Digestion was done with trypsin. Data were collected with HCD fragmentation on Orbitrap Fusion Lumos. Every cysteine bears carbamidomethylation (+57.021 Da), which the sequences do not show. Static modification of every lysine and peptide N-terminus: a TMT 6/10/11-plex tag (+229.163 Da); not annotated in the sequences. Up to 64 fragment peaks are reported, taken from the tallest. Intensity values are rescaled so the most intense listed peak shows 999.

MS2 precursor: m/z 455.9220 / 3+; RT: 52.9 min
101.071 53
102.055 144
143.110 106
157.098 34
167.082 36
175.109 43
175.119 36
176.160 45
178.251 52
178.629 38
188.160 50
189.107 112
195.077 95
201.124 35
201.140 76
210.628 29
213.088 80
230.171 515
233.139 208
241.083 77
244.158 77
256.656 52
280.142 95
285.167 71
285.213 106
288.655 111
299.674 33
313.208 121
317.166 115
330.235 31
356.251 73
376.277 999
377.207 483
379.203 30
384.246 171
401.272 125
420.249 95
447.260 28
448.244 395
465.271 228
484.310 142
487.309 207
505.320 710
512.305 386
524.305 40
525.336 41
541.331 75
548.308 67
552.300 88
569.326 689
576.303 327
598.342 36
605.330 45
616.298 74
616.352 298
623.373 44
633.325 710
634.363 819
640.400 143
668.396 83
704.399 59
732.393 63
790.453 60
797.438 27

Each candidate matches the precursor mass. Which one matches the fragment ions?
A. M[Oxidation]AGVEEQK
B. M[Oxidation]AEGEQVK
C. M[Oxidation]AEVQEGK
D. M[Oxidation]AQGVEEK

D: M[Oxidation]AQGVEEK. The b and y ions that match come to 3 for A, 3 for B, 3 for C and 9 for D.

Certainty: near certain
Peak assignments:
Imm-Q: 101.071
Imm-E: 102.055
GV internal: 157.098
cleaved tag: 230.171
y2-H2O^2: 244.158
y1: 376.277
b1: 377.207
b2-CH4SO: 384.246
a2: 420.249
b2: 448.244
y2-H2O: 487.309
y2: 505.320
b3-CH4SO: 512.305
a3: 548.308
b4-CH4SO: 569.326
b3: 576.303
a4: 605.330
b4-NH3: 616.298
y3-H2O: 616.352
b4: 633.325
y3: 634.363
b5-CH4SO: 668.396
a5: 704.399
b5: 732.393
y5: 790.453
b6-CH4SO: 797.438